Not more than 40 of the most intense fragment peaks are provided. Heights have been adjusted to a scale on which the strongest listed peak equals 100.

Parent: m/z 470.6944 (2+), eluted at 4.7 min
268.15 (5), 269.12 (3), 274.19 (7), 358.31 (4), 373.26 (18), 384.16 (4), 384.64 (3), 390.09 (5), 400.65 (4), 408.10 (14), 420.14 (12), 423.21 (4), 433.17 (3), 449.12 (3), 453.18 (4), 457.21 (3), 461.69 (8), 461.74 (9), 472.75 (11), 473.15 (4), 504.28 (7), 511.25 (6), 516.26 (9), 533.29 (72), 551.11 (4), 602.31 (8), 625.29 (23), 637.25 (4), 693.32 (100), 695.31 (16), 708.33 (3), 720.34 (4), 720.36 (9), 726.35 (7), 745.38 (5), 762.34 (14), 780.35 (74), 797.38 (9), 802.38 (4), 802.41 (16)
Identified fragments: 274.19 -> y2 +VR, 373.26 -> y3 +V, 533.29 -> y4 +C[Carbamidomethyl], 693.32 -> y5 +C[Carbamidomethyl], 780.35 -> y6 +S, 408.10 -> b3 +C[Carbamidomethyl]SC[Carbamidomethyl], 516.26 -> y4-NH3, 762.34 -> y6-H2O, 390.09 -> b3-H2O, 461.69 -> p-H2O²⁺, 420.14 -> int. C[Carbamidomethyl]C[Carbamidomethyl]V
Shortlist:
1. C[Carbamidomethyl]SC[Carbamidomethyl]C[Carbamidomethyl]VVR | 99%
Modifications: carbamidomethylation on C1, carbamidomethylation on C3 and carbamidomethylation on C4
Formula: C34H61N13O12S3
Calculated monoisotopic mass: 939.3725 Da
Error: +1.9 ppm
Bonds covered: 5 of 6
Observed mass: 939.374 Da
Residues the ladder does not order: V6-R7

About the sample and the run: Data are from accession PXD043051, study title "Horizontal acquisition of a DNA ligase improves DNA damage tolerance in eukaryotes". The origin of the sample is Adineta vaga. Sample conditions: material: whole animal soluble protein extract. Protein digestion was performed with trypsin. Spectrometer: timsTOF Pro.